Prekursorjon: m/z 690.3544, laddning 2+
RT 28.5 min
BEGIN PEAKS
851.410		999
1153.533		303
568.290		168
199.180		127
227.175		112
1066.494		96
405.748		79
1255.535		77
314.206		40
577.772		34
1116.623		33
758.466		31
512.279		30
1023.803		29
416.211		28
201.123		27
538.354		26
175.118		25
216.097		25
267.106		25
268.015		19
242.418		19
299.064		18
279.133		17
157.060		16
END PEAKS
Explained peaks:
175.118 y1 +R
568.290 y4 +QHQ
851.410 y7 +PAD
1066.494 y9 +SQ
1153.533 y10 +S
227.175 b2 +IL
314.206 b3 +S
199.180 a2
201.123 LS internal
216.097 SQ internal
416.211 LSSQ internal
What it could be:
- ILSSQPADQHQR - 90%
PTMs: none; Chemical formula: C57H94N20O20; Precursor error: -0.8 ppm; Cleavages seen: 5 of 11; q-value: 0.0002; Protein: (thale cress) hypothetical protein (AXX17_At5g05620, A0A384L334); Organism: Arabidopsis thaliana; Precursor neutral mass: 1378.694 Da; Order not shown by the fragments: S4-Q5, P6-D8, Q9-Q11

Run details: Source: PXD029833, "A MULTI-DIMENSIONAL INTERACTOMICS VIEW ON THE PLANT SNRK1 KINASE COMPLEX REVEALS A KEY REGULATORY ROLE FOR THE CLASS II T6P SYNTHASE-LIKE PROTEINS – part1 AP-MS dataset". The analysed material came from Arabidopsis thaliana. Enzymatic digestion was performed using trypsin.